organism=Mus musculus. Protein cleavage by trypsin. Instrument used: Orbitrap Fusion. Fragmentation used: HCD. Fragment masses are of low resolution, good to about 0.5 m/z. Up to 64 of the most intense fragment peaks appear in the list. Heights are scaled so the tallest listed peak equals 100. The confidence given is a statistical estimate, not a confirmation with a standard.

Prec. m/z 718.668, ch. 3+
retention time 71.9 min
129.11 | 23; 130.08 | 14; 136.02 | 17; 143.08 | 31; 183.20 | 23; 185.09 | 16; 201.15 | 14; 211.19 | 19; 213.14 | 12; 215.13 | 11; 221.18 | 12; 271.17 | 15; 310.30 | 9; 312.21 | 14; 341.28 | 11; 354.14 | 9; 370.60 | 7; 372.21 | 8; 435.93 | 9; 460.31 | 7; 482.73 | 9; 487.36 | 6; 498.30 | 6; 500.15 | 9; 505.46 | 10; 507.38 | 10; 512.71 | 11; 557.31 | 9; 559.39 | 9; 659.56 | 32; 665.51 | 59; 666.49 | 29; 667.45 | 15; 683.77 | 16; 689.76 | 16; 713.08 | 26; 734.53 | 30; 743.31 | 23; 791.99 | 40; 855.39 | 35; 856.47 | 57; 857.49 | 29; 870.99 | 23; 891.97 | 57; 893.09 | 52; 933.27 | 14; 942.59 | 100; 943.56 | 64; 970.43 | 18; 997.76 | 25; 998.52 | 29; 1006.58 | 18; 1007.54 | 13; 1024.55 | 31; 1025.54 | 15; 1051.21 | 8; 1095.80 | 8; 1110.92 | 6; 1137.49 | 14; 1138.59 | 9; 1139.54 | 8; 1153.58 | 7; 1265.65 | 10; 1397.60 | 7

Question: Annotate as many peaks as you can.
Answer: 505.46 y4, 1024.55 y8, 512.71 y8++, 1137.49 y9 +I, 1265.65 y10 +Q, 734.53 y12++ +AM, 791.99 y13++ +D, 856.47 y14++ +E, 891.97 y15++ +A, 942.59 y16++ +T, 1006.58 y17++ +Q, 143.08 b2 +AA, 271.17 b3 +Q, 372.21 b4 +T, 129.11 y1-H2O, 487.36 y4-H2O, 460.31 y11-H2O+++, 354.14 b4-H2O, 1025.54 y8 iso1, 1138.59 y9 iso1

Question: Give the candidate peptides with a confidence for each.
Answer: AAQTAEDAMQIMEQMTKEK
Certainty: confident, 99%

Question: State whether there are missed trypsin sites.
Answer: 1, namely after K17.